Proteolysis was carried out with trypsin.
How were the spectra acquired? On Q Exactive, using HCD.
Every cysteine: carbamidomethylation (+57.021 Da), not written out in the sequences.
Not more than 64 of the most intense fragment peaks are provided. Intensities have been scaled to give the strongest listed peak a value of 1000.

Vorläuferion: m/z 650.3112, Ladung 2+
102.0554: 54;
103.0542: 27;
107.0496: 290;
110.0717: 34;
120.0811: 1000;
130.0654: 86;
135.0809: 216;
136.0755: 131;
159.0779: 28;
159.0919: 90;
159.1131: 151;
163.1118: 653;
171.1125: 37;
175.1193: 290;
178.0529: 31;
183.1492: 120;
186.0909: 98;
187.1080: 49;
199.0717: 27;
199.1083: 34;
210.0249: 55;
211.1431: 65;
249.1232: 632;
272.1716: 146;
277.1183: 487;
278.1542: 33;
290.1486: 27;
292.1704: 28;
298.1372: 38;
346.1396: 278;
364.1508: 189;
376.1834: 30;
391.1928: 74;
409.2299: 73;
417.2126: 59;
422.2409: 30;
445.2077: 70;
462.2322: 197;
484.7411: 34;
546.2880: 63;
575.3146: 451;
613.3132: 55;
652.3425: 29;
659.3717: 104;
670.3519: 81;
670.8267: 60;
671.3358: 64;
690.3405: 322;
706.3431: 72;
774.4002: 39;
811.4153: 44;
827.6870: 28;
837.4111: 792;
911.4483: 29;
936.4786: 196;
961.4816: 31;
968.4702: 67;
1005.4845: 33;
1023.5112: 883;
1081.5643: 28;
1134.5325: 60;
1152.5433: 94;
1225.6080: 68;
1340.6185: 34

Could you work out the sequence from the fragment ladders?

Neutral mass 1298.608 Da (precursor m/z 650.3112, 2+).

For the y series, read from the C-terminus and start from water plus a proton (19.018):
y1 175.1193: +156.1015 = R
y2 290.1486: +115.0293 = D
y3 391.1928: +101.0442 = T
y4 462.2322: +71.0394 = A
y5 575.3146: +113.0824 = L/I
y6 690.3405: +115.0259 = D
y7 837.4111: +147.0706 = F
y8 936.4786: +99.0675 = V
y9 1023.5112: +87.0326 = S
y10 1152.5433: +129.0321 = E
Interval from the last y ion to the full peptide (MH+): 147.07 = F

Reading from the N-terminal end, the b series starts at a proton (1.007):
b2 277.1183: +276.1110 = a gap that fits E + F (order open)
b3 364.1508: +87.0325 = S

Answer: the peptide is FESVFDLATDR, with calculated mass 1298.614 Da. Note that the steps do not separate L from I.

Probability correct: 99%
Peak annotations:
175.1193	y1
290.1486	y2
391.1928	y3
462.2322	y4
575.3146	y5
690.3405	y6
837.4111	y7
936.4786	y8
1023.5112	y9
1152.5433	y10
277.1183	b2
364.1508	b3
1134.5325	y10-H2O
346.1396	b3-H2O
445.2077	b4-H2O
249.1232	a2
159.1131	int(SV-CO)
187.1080	int(SV)
102.0554	immonium E
120.0811	immonium F